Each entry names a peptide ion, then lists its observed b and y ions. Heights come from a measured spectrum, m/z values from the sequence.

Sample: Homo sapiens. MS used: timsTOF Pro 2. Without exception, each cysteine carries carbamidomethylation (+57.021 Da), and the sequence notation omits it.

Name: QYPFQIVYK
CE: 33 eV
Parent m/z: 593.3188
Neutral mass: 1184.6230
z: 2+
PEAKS
310.176: 31 = y2
409.245: 100 = y3
522.329: 76 = y4
797.456: 38 = y6
894.508: 58 = y7
1057.572: 34 = y8

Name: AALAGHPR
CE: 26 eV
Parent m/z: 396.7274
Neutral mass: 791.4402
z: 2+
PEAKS
272.172: 81 = y2
327.203: 61 = b4
409.231: 32 = y3
466.252: 100 = y4
537.289: 60 = y5
650.373: 87 = y6
721.410: 32 = y7

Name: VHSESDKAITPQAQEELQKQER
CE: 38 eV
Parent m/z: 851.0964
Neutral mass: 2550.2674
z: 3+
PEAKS
237.135: 53 = b2
304.162: 9 = y2
324.167: 66 = b3
401.233: 60 = y6(2+)
432.220: 56 = y3
534.770: 31 = b10(2+)
540.241: 19 = b5
560.315: 20 = y4
583.296: 50 = b11(2+)
594.304: 41 = y9(2+)
629.823: 23 = y10(2+)
647.325: 56 = b12(2+)
655.268: 10 = b6
682.844: 70 = b13(2+)
688.374: 100 = y5
742.379: 38 = y12(2+)
783.363: 8 = b7
792.902: 41 = y13(2+)
801.458: 28 = y6
811.394: 8 = b15(2+)
854.400: 37 = b8
884.963: 18 = y15(2+)
930.500: 24 = y7
967.484: 9 = b9
1050.040: 48 = y18(2+)
1059.543: 22 = y8
1060.535: 21 = b19(2+)
1068.532: 34 = b10
1114.561: 12 = y19(2+)
1158.077: 36 = y20(2+)
1187.601: 26 = y9
1226.607: 18 = y21(2+)
1483.750: 20 = y12
1492.739: 29 = b14
1584.798: 36 = y13

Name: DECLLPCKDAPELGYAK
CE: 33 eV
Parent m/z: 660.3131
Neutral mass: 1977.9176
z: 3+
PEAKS
245.077: 18 = b2
389.211: 33 = y7(2+)
405.107: 43 = b3
438.235: 13 = y4
518.192: 22 = b4
546.290: 24 = y10(2+)
551.319: 13 = y5
626.306: 10 = y11(2+)
631.276: 5 = b5
674.832: 100 = y12(2+)
680.361: 20 = y6
731.374: 14 = y13(2+)
771.352: 23 = b13(2+)
777.414: 41 = y7
848.451: 24 = y8
867.931: 28 = y15(2+)
963.478: 5 = y9
1091.573: 14 = y10
1131.481: 14 = b9
1202.518: 4 = b10
1348.657: 20 = y12

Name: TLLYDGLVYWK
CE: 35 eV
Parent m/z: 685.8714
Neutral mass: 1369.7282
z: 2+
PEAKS
333.192: 36 = y2
496.255: 14 = y3
595.324: 16 = y4
765.429: 100 = y6
880.456: 56 = y7
1043.520: 40 = y8
1156.604: 63 = y9

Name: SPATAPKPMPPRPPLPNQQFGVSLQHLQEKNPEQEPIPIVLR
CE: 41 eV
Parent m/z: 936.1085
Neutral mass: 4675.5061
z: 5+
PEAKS
357.177: 43 = b4
387.271: 100 = y3
428.214: 54 = b5
500.355: 22 = y4
597.408: 67 = y5
616.334: 25 = b12(2+)
645.874: 53 = y11(2+)
653.362: 36 = b7
664.861: 51 = b13(2+)
713.387: 78 = b14(2+)
807.545: 83 = y7
936.588: 25 = y8
939.506: 24 = b18(2+)
952.036: 62 = y16(2+)
1020.565: 44 = y17(2+)
1064.646: 44 = y9
1077.070: 12 = b20(2+)
1105.581: 23 = b21(2+)
1141.137: 84 = y19(2+)
1184.653: 59 = y20(2+)
1193.689: 85 = y10
1198.631: 47 = b23(2+)
1231.662: 10 = b12
1234.187: 25 = y21(2+)
1262.698: 11 = y22(2+)
1290.742: 39 = y11
1319.202: 83 = b25(2+)
1404.785: 28 = y12

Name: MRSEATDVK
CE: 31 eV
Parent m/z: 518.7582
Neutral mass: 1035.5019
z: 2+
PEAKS
246.181: 20 = y2
288.149: 36 = b2
375.181: 30 = b3
462.256: 16 = y4
504.223: 41 = b4
575.261: 70 = b5
676.308: 29 = b6
791.335: 100 = b7
890.404: 9 = b8

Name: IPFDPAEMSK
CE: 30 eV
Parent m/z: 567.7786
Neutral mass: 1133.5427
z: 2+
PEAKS
358.213: 27 = b3
365.185: 60 = y3
473.239: 35 = b4
494.228: 47 = y4
565.265: 64 = y5
641.329: 21 = b6
662.318: 100 = y6
777.345: 28 = y7
924.413: 42 = y8
988.444: 9 = b9
1021.466: 17 = y9

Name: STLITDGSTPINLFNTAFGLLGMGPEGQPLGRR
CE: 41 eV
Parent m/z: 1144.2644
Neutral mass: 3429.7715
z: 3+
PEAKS
415.255: 28 = b4
516.303: 13 = b5
533.791: 100 = y10(2+)
688.351: 59 = b7
775.383: 87 = b8
876.431: 13 = b9
1173.113: 58 = y22(2+)
1278.181: 28 = y24(2+)
1313.695: 61 = b13
1328.705: 28 = y25(2+)
1372.221: 84 = y26(2+)
1400.732: 14 = y27(2+)
1458.245: 50 = y28(2+)
1460.763: 17 = b14
1508.769: 14 = y29(2+)

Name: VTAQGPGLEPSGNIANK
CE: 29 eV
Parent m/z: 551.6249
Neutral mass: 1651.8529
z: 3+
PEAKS
261.156: 17 = y2
280.164: 47 = y5(2+)
400.717: 100 = y8(2+)
457.241: 8 = b5
611.315: 8 = b7
616.341: 22 = y6
627.328: 31 = y13(2+)
703.373: 32 = y7
800.426: 9 = y8
1253.648: 17 = y13